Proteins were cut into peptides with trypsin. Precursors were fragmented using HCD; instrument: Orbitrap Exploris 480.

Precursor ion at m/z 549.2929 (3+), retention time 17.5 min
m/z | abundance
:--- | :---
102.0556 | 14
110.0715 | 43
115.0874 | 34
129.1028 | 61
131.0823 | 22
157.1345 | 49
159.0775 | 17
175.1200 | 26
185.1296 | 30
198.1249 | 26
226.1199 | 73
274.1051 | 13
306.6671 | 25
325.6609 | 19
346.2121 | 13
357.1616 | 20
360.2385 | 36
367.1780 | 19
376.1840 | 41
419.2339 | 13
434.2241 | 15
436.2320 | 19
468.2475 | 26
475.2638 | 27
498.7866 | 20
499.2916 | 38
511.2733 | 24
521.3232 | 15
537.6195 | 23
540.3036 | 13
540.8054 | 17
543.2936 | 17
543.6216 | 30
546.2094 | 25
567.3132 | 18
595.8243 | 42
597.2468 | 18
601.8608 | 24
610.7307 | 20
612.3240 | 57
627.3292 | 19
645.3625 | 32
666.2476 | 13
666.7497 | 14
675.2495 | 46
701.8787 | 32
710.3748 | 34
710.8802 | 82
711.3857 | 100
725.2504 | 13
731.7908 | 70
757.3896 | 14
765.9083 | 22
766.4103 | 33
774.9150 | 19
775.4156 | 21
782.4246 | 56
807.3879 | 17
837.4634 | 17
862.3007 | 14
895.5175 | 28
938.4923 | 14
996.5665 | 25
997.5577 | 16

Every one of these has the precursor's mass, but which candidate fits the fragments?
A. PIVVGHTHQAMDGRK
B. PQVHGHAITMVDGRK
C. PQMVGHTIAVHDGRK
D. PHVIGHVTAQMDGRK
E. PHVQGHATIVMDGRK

C (PQMVGHTIAVHDGRK).

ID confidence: 99%
Annotation: 110.07 imm H, 129.10 y1-H2O, 157.13 internal IA-CO, 185.13 internal IA, 198.12 a2, 226.12 b2, 306.67 y5++, 325.66 b6++, 357.16 b3, 360.24 y3, 367.18 b7-H2O++, 376.18 b7++, 468.25 b9++, 475.26 y4, 498.79 y9++, 543.29 prec-H2O+++, 543.62 prec-NH3+++, 567.31 y10++, 595.82 y11++, 612.32 y5, 645.36 y12++, 701.88 y13-H2O++, 710.88 y13++, 711.39 y6, 765.91 y14-H2O++, 766.41 y14-NH3++, 774.92 y14++, 775.42 y14++ isotope, 782.42 y7, 895.52 y8, 996.57 y9